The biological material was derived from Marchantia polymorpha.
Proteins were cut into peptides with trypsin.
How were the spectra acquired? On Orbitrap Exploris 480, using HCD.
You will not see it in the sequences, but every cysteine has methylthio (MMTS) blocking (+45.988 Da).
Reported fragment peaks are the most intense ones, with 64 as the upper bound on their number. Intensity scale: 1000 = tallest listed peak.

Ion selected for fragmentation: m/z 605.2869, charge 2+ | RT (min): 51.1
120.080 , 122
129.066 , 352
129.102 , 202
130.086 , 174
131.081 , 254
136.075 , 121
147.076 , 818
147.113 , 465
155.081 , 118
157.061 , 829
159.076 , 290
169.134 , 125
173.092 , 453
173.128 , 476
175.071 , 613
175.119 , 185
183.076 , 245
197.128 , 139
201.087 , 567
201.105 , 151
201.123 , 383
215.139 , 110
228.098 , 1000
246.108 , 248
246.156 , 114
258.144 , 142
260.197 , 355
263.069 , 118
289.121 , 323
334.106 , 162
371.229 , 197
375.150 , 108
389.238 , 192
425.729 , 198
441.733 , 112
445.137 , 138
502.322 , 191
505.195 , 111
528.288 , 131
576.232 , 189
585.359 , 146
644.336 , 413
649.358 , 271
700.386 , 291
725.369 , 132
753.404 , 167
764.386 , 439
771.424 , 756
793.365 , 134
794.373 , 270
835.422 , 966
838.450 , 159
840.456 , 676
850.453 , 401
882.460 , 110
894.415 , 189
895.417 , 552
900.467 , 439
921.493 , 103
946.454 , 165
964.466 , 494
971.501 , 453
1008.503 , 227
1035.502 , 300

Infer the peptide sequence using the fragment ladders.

From precursor m/z 605.2869 and charge 2+, the neutral mass comes to 1208.559 Da.

Stepping through the y ions from the C-terminus, beginning from water plus a proton (19.018):
y1 147.113: +128.095 = K
y2 260.197: +113.084 = L/I
y3 389.238: +129.041 = E
y4 502.322: +113.084 = L/I
y5 649.358: +147.036 = M(+15.99)
y6 764.386: +115.028 = D
y7 835.422: +71.036 = A
y8 964.466: +129.044 = E
y9 1035.502: +71.036 = A
What remains between the final y ion and the whole peptide (MH+)? 174.06 = maybe S + S

b series, reading in from the N-terminus, initial value a proton (1.007):
b2 175.071: +174.064 = maybe S + S
b3 246.108: +71.037 = A
b4 375.150: +129.042 = E

Together the steps give [174.064 Da]AEADM[Oxidation]LELK, with each open stretch written as its mass. L is written for L/I.

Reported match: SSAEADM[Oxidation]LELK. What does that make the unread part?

Gap 174.064 -> SS (174.064)
Total: 1208.559 Da calculated, 1208.559 Da from the precursor.

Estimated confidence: high, 99%
Ion assignments: {"147.113": "y1", "260.197": "y2", "389.238": "y3", "502.322": "y4", "649.358": "y5", "764.386": "y6", "835.422": "y7", "964.466": "y8", "1035.502": "y9", "175.071": "b2", "246.108": "b3", "375.150": "b4", "129.102": "y1-H2O", "130.086": "y1-NH3", "371.229": "y3-H2O", "585.359": "y5-CH4SO", "700.386": "y6-CH4SO", "771.424": "y7-CH4SO", "900.467": "y8-CH4SO", "946.454": "y8-H2O", "971.501": "y9-CH4SO", "157.061": "b2-H2O", "228.098": "b3-H2O", "147.076": "a2", "131.081": "int SA-CO", "159.076": "int SA", "173.092": "int AE-CO", "183.076": "int AE-H2O", "201.087": "int AE", "263.069": "int DM[Oxidation]", "334.106": "int ADM[Oxidation]", "505.195": "int DM[Oxidation]LE"}